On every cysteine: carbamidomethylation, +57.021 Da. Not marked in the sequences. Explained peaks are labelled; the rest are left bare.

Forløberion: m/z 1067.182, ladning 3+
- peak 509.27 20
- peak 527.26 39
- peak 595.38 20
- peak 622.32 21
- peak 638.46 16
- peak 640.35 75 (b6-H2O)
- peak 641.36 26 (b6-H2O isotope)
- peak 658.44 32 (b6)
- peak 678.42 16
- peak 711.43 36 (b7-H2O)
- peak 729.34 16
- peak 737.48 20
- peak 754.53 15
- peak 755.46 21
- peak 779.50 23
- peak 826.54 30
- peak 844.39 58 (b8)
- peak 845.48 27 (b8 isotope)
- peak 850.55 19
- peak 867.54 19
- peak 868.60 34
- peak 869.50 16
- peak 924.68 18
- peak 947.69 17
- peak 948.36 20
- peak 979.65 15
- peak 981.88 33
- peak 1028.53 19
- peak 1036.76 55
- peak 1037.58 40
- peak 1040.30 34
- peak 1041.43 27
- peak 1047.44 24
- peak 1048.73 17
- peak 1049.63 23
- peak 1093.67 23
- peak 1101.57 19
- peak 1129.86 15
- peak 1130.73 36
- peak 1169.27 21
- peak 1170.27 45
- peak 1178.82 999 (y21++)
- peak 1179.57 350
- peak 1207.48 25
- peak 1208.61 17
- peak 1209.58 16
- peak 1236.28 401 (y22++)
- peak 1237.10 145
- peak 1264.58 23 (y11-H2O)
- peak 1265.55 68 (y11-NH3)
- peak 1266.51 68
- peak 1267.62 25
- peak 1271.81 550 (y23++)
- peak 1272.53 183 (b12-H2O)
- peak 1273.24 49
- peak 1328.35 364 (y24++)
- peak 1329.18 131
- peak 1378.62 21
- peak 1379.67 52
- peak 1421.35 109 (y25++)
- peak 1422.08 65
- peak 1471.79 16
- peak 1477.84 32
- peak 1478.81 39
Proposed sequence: GTVTWIADPGEYTVNDVVLETEFDGEKSK (good, 90%)
Formula: C142H215N33O51; Calculated mass: 3198.5245 Da; Backbone bonds with an ion: 5 of 28; Measured neutral mass: 3198.524 Da; Order not fixed by the main ion series: G1-T4, P9-K29

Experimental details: Taxon: Magallana gigas. Experimental condition: material: gill mitochondria; extract: phosphoprotein-enriched mitochondrial proteins. The digest was prepared with trypsin. The fragment scans are low resolution (about ±0.5 m/z).